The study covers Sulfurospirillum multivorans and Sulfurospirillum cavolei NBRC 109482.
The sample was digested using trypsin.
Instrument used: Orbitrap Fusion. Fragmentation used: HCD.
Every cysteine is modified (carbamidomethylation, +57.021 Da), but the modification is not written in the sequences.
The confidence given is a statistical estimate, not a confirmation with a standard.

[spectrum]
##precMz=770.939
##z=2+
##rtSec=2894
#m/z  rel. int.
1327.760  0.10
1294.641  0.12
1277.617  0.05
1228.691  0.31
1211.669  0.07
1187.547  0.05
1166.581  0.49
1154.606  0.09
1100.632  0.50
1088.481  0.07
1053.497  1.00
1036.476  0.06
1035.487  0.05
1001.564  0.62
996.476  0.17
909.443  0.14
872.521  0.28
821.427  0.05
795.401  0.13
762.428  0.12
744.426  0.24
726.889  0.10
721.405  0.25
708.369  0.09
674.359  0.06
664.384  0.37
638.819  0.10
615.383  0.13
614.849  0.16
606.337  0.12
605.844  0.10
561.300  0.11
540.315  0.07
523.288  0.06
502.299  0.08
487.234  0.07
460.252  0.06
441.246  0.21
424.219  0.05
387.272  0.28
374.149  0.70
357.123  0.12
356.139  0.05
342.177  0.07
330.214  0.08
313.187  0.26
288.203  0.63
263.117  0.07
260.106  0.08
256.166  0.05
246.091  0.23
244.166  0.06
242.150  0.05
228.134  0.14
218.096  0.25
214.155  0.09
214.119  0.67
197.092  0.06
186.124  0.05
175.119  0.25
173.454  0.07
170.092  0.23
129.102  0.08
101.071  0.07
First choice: VNVQVEKELDLVR
Match confidence: secure
Not ruled out: n/a
Modifications: none
Calculated mass: 1539.8621 Da
Explained intensity: 50%
Bonds covered: 11 of 12
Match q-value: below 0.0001
Taxon: Sulfurospirillum multivorans
Explained peaks:
  101.07 imm Q
  175.12 y1
  186.12 a2
  197.09 b2-NH3
  214.12 b2
  228.13 int. VQ
  313.19 b3
  342.18 int. NVQ
  387.27 y3
  424.22 b4-NH3
  441.25 b4
  502.30 y4
  523.29 b5-NH3
  540.32 b5
  605.84 y10-H2O(2+)
  606.34 y10-NH3(2+)
  614.85 y10(2+)
  615.38 y5
  664.38 y11(2+)
  721.41 y12(2+)
  744.43 y6
  762.43 precursor-NH3(2+)
  872.52 y7
  1001.56 y8
  1100.63 y9
  1154.61 b10
  1211.67 y10-NH3
  1228.69 y10
  1327.76 y11
Looks chimeric with: NMQIGSNSFTGDIR [z=2] - b2 246.09, y2 288.20, b3 374.15, y4 460.25, b4 487.23, y5 561.30, y6 708.37, y7 795.40, y8 909.44, y9 996.48, y10 1053.50, y11 1166.58, y12 1294.64